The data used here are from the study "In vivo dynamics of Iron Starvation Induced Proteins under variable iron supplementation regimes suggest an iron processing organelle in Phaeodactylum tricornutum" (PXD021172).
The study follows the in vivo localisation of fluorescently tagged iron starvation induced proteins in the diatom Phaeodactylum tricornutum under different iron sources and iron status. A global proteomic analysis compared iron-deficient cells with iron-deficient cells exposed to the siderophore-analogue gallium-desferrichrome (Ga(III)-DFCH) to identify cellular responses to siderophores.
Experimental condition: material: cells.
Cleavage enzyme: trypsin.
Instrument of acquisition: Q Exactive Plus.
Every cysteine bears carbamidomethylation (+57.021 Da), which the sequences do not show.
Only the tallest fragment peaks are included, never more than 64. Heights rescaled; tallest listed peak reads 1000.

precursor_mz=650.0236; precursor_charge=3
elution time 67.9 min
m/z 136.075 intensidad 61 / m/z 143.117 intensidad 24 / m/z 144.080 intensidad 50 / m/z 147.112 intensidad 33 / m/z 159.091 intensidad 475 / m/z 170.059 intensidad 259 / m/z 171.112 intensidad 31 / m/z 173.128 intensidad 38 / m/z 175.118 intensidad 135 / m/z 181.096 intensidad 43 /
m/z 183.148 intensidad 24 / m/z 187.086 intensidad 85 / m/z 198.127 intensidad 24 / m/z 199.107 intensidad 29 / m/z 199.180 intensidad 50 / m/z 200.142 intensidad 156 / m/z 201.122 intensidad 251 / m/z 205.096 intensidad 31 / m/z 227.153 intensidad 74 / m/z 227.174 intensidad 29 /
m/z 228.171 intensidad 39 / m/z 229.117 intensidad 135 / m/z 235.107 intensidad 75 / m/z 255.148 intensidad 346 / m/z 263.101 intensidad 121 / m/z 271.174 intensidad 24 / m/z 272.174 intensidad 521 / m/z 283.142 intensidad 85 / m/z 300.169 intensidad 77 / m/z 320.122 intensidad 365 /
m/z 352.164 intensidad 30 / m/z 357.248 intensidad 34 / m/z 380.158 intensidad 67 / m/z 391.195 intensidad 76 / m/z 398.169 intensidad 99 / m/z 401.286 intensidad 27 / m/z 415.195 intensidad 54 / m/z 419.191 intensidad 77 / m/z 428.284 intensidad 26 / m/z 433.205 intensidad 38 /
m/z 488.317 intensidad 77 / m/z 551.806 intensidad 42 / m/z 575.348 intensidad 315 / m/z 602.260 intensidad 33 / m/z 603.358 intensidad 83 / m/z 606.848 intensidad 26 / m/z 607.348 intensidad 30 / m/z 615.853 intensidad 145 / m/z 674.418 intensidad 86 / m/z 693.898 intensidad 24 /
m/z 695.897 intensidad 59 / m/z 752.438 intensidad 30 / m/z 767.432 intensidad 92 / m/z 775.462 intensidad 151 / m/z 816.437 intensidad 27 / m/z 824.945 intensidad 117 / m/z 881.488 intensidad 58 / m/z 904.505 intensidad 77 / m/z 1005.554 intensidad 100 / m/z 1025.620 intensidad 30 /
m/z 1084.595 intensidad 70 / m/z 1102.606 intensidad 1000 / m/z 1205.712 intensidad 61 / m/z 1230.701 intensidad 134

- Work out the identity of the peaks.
  m/z 175.118: y1
m/z 401.286: y3
m/z 488.317: y4
m/z 575.348: y5
m/z 674.418: y6
m/z 775.462: y7
m/z 904.505: y8
m/z 1005.554: y9
m/z 1102.606: y10
m/z 551.806: y10^2
m/z 1230.701: y11
m/z 615.853: y11^2
m/z 693.898: y13^2
m/z 767.432: y14^2
m/z 824.945: y15^2
m/z 881.488: y16^2
m/z 300.169: b2
m/z 415.195: b3
m/z 271.174: y2-17
m/z 1084.595: y10-18
m/z 606.848: y11-18^2
m/z 816.437: y15-17^2
m/z 272.174: a2
m/z 171.112: internal-PT-28
m/z 173.128: internal-TV-28
m/z 181.096: internal-PT-18
m/z 199.107: internal-PT
m/z 199.180: internal-LL-28
m/z 201.122: internal-TV
m/z 205.096: internal-FG
m/z 227.174: internal-LL
m/z 228.171: internal-VK
m/z 229.117: internal-LD
m/z 235.107: internal-DF-28
m/z 263.101: internal-DF
m/z 320.122: internal-DFG
m/z 419.191: internal-DFGV
m/z 433.205: internal-LDFG
m/z 159.091: imm. W
m/z 607.348: y11-18^2 13C

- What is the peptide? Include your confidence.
  #1 WLDFGVKPTETVSSLLR: near certain

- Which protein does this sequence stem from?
  Small ribosomal subunit protein bS16c (rps16, Q5D704), residues 56 to 72.

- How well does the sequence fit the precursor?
  Computed m/z 650.0228, giving +1.2 ppm error.

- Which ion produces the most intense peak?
  Identity of m/z 1102.606: y10 - the last 10 residues (PTETVSSLLR), charge 1+.